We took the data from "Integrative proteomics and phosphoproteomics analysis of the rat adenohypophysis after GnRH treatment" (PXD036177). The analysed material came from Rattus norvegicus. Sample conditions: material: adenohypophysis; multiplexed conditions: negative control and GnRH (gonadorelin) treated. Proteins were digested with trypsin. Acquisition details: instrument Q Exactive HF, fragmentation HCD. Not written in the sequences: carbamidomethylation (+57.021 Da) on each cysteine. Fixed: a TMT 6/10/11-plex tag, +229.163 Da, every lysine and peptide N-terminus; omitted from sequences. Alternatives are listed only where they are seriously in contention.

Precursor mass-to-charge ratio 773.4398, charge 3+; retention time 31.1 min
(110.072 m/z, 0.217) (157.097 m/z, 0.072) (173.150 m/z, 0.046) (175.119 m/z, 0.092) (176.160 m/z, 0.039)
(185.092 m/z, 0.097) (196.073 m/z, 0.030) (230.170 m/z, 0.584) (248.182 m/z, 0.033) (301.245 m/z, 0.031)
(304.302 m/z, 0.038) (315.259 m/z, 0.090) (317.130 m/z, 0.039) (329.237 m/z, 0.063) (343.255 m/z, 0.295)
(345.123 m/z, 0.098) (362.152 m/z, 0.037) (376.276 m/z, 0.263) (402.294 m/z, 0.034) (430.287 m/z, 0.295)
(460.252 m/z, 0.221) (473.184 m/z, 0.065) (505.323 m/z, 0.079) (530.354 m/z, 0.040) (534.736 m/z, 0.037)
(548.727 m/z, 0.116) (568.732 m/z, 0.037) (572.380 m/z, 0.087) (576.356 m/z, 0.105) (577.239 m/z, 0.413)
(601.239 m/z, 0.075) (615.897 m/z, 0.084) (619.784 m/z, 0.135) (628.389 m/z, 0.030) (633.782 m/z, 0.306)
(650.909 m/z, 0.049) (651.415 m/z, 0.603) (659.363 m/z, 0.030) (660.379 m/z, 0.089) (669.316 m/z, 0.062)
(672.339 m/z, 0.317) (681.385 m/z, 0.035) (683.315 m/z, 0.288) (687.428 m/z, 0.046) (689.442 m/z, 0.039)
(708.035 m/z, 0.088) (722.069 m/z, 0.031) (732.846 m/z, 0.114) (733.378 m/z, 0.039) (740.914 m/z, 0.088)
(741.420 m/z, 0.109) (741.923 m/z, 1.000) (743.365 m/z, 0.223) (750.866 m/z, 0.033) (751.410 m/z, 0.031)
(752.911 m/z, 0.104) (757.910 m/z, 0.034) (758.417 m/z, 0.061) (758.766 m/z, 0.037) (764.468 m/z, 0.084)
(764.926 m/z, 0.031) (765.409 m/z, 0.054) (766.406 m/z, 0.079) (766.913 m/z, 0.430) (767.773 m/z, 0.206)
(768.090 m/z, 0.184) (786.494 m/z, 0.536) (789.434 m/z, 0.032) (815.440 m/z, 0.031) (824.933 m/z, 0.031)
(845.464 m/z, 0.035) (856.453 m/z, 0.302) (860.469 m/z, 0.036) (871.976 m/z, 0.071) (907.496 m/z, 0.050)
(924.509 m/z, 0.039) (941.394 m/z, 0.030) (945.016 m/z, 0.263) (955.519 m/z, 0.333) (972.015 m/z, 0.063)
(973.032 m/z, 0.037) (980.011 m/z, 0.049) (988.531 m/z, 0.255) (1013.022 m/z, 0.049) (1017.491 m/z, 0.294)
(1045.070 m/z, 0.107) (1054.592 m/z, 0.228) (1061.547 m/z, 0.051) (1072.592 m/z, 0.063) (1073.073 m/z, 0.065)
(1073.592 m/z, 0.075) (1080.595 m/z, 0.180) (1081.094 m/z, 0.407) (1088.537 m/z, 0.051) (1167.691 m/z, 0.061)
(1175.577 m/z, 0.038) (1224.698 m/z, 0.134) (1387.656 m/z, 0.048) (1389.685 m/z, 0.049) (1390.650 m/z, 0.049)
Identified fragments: 376.276 is y1 +K; 505.323 is y2 +E; 576.356 is y3 +A; 689.442 is y4 +L; 786.494 is y5 +P; 572.380 is y6²⁺ +K; 615.897 is y7²⁺ +S; 651.415 is y8²⁺ +A; 945.016 is y13²⁺; 988.531 is y14²⁺ +S; 343.255 is b1 +L; 430.287 is b2 +S; 628.389 is b4 +PT; 1017.491 is b7 +NCD; 766.913 is b10²⁺ +ASK; 815.440 is b11²⁺ +P; 871.976 is b12²⁺ +L; 907.496 is b13²⁺ +A; 972.015 is b14²⁺ +E; 980.011 is y14-NH3²⁺; 757.910 is b10-H2O²⁺; 315.259 is a1; 402.294 is a2; 473.184 is int(PTNC); 230.170 is cleaved tag; 758.417 is b10-H2O²⁺ iso1
First choice: LSPTNCDASKPLAEK
Confidence: high, 99%
Alternatives: -
Modifications: only the fixed ones | Bond coverage: 11 of 14 | Precursor neutral mass: 2317.298 Da | Termini: one end was not made by the enzyme